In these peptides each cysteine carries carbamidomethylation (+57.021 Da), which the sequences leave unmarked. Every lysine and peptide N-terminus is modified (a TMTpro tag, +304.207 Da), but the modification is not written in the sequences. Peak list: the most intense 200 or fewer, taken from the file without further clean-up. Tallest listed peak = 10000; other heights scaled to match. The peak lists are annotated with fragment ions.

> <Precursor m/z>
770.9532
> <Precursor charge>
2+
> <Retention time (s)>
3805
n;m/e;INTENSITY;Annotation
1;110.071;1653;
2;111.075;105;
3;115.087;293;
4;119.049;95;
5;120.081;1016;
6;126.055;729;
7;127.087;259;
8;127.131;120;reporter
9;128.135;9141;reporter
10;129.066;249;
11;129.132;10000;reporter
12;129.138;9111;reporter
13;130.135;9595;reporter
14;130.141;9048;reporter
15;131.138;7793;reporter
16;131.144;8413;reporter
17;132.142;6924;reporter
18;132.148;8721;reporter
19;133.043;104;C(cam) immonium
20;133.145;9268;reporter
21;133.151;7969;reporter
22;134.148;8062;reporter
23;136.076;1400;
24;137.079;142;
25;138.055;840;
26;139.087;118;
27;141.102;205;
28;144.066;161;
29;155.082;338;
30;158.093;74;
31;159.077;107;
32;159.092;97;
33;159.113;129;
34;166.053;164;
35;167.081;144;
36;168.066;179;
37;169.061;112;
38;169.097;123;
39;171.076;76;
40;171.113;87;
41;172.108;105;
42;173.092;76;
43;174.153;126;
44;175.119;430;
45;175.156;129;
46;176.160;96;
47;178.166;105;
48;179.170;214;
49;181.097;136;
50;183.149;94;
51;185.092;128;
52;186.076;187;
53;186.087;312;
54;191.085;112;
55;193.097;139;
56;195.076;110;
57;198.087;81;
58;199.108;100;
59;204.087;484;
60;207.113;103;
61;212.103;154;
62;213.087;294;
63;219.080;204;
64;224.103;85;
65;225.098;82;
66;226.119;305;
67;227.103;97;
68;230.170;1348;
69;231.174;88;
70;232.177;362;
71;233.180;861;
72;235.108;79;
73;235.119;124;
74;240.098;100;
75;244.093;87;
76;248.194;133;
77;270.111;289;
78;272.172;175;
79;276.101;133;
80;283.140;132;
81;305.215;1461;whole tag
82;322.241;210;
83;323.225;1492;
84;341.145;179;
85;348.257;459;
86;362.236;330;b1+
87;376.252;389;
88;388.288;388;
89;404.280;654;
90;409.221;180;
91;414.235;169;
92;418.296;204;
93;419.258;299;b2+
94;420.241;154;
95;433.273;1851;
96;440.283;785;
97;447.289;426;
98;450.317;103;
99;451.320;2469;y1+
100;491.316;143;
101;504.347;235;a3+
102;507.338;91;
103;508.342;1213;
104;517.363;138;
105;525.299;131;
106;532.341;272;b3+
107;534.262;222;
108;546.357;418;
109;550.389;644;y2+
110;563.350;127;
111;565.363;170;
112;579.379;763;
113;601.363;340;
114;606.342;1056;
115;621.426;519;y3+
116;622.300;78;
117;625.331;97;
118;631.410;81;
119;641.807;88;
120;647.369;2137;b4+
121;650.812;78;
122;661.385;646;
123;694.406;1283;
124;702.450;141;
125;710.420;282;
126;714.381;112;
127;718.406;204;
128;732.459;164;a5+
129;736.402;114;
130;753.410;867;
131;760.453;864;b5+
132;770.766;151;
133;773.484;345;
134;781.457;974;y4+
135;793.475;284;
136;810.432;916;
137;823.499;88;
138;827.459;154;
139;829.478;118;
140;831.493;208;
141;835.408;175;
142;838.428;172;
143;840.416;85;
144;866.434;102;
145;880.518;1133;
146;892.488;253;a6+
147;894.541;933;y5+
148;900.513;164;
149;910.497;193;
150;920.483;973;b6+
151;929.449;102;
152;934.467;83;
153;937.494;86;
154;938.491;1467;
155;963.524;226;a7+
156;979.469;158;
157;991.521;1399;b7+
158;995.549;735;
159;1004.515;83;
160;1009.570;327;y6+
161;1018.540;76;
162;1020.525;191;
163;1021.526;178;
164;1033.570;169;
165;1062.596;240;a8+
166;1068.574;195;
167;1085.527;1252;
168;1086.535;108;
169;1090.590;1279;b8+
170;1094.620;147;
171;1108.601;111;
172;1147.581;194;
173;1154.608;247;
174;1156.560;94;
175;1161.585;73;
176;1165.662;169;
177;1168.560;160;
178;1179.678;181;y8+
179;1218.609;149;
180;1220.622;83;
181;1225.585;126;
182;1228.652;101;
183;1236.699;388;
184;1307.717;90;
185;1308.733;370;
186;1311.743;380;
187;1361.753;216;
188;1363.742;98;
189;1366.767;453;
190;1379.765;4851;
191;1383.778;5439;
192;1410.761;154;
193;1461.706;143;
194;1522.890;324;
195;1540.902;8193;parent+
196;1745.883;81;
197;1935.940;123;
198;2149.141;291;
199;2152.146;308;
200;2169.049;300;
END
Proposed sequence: GGLDICAVK
Confidence in the match: 99%
Calculated mass: 1539.8940 Da
Matched intensity: 69%
Backbone bonds with an ion: 8 of 8
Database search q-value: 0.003
Measured neutral mass: 1539.892 Da
Specificity: one end was not made by the enzyme
Order taken from the database: none

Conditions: Species: Rattus norvegicus. Experimental condition: material: hippocampus; time: aged (70 weeks old at start); tmt mix: ethanol gavage and water gavage rats; fraction: 7. Digested with trypsin. These spectra were measured on Q Exactive HF.